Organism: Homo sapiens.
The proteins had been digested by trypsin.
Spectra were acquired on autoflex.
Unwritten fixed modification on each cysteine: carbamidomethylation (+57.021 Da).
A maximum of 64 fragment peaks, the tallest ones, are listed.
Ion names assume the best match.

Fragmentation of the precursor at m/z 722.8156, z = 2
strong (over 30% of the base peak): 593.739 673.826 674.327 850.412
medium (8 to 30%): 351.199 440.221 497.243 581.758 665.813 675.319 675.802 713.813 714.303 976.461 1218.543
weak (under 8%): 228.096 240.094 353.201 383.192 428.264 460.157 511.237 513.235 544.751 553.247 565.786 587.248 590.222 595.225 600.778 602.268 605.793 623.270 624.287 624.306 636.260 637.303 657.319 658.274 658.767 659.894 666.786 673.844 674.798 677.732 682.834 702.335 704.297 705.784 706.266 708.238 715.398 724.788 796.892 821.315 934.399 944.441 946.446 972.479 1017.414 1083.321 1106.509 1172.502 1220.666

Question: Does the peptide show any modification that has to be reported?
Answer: Yes, it is modified: phosphorylation on S5.

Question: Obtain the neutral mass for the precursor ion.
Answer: With 1.00728 as the proton mass, (m/z − 1.00728) × 2 = 1443.617 Da.

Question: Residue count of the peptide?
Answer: 12 residues in total.

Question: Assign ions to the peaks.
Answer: 351.199 is y(3) +GFK, 511.237 is y(4) +C, 624.306 is y(5) +I, 850.412 is y(7) +PE, 1017.414 is y(8) +S[Phospho], 658.767 is y(11)²⁺ +NQG, 595.225 is b(5), 821.315 is b(7) +PE, 934.399 is b(8) +I, 976.461 is y(9)-H3PO4, 1218.543 is y(11)-H3PO4, 497.243 is b(5)-H3PO4, 600.778 is b(11)-H3PO4²⁺, 673.826 is precursor-H3PO4²⁺, 713.813 is precursor-H2O²⁺, 714.303 is precursor-NH3²⁺, 674.327 is precursor-H3PO4²⁺ isotope

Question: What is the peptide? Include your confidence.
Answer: KNQGS[Phospho]PEICGFK
Reliability: confident
Could also be: none

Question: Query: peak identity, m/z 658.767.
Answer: Ion y(11)²⁺ is the peak at m/z 658.767: the last 11 residues (NQGSPEICGFK), charge 2+.

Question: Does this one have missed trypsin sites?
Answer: 1 in total, after K1.

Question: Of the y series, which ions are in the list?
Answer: y3, y4, y5, y7, y8 and y11.

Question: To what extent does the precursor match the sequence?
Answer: Calc. m/z 722.8182, error -3.5 ppm.